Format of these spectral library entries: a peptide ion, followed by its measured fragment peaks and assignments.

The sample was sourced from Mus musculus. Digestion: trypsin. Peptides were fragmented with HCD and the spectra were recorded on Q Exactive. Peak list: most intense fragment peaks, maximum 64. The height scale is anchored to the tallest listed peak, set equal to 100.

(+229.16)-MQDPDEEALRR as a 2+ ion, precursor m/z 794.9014
112.087 (7) (Imm-R-NH3)
115.087 (3)
116.071 (6)
157.109 (4) (y1-H2O)
158.093 (6) (y1-NH3)
158.118 (9)
173.150 (3)
175.119 (56) (y1)
176.160 (4)
186.153 (5)
188.160 (6)
230.171 (67) (whole tag)
293.185 (6)
331.220 (3) (y2)
333.216 (9) (a1)
359.213 (4)
361.211 (19) (b1)
376.276 (12)
393.235 (9)
461.275 (5) (a2)
489.270 (15) (b2)
492.303 (3)
493.258 (5) (y8^2)
515.343 (3) (y4)
532.313 (8)
536.746 (3)
553.330 (14)
595.305 (7)
599.316 (6)
604.297 (100) (b3)
607.331 (6)
617.325 (9)
651.320 (5)
680.393 (3)
689.404 (13)
697.835 (3)
706.843 (15)
708.391 (4)
713.396 (6)
715.849 (36)
720.399 (3)
747.848 (3)
756.404 (4) (y6-NH3)
762.391 (10)
762.923 (8)
763.436 (7)
764.884 (3)
765.385 (4)
773.427 (5) (y6)
783.400 (3)
786.891 (4)
811.396 (12)
816.377 (14) (b5)
829.406 (17)
836.448 (7)
916.451 (4)
917.451 (5)
925.474 (11)
967.500 (5) (y8-H2O)
968.483 (5) (y8-NH3)
985.507 (10) (y8)
1074.462 (5) (b7)
1273.561 (3)
1368.651 (3)
Confidence in the match: 0.99